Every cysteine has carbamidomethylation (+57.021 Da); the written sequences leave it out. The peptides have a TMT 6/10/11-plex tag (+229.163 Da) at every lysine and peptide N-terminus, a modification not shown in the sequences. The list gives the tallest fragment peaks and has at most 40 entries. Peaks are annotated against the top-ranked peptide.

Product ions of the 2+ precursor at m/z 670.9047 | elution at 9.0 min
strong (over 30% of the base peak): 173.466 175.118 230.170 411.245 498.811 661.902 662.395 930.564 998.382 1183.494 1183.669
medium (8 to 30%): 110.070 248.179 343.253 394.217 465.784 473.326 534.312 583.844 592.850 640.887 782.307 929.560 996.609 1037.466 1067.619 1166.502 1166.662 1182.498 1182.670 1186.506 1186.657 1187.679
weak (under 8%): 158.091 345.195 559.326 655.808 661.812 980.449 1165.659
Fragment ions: 175.118: y1 +R; 411.245: y3 +HV; 996.609: y6 +KLD; 498.811: y6^2; 345.195: b1 +D; 930.564: b4 +KLD; 465.784: b4^2; 1067.619: b5 +H; 534.312: b5^2; 583.844: b6^2 +V; 158.091: y1-NH3; 394.217: y3-NH3; 661.902: precursor-H2O^2; 662.395: precursor-NH3^2; 110.070: imm H; 230.170: cleaved tag
Candidate sequences:
  DKLDHVR - likely, 70%
  other - long shot, 30%
Measured neutral mass: 1339.795 Da

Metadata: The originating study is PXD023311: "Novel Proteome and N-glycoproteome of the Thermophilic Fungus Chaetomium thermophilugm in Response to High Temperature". Source organism: Thermochaetoides thermophila. Sample details: strain: CGMCC 3.17990; material: mycelium; medium: CCM medium; time: 3 days growth; temperature: 30, 50 and 55 °C mixed in one TMT set; fraction: 2. The digest was prepared with trypsin. MS instrument: Q Exactive Plus | fragmentation: HCD.